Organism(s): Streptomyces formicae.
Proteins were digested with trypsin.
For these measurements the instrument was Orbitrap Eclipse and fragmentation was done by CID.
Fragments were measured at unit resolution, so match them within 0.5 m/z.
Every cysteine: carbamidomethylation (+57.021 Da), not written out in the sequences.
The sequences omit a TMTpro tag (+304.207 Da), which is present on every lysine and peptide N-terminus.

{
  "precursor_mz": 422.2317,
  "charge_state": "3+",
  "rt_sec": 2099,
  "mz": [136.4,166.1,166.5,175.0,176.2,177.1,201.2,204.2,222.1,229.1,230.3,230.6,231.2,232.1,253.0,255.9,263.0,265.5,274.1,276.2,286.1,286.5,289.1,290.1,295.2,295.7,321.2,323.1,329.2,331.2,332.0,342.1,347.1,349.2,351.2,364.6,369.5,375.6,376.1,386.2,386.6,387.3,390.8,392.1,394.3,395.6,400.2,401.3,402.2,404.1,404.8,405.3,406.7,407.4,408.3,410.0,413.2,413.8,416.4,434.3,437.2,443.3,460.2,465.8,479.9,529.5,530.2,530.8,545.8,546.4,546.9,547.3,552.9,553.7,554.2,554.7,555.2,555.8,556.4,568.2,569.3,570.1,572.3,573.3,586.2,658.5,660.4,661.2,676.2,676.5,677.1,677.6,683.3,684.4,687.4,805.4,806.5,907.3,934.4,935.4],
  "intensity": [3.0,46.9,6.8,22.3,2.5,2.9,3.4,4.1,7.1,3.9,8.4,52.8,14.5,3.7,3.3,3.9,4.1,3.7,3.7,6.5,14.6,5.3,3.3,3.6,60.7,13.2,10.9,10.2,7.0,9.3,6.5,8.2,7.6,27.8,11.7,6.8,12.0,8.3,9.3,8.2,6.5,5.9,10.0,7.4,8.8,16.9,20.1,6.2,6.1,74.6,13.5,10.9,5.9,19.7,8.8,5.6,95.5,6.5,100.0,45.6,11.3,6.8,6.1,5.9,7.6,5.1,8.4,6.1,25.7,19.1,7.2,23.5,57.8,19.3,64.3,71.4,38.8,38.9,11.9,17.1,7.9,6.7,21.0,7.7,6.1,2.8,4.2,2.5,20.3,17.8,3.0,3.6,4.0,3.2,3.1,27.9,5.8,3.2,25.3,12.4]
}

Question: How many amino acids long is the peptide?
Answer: Length: 7 residues.

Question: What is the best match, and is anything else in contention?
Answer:
  ELEEERR (confidence 99%)

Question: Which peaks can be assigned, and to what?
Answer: {"y2++": 166.1, "y1": 175.0, "y3++": 230.6, "y4++": 295.2, "y2": 331.2, "b4-H2O++": 394.3, "b1": 434.3, "y3-NH3": 443.3, "y3": 460.2, "b6++": 545.8, "b2": 547.3, "y4-NH3": 572.3, "y4-NH3 isotope": 573.3, "b4": 805.4, "b4 isotope": 806.5, "b5": 934.4, "b5 isotope": 935.4}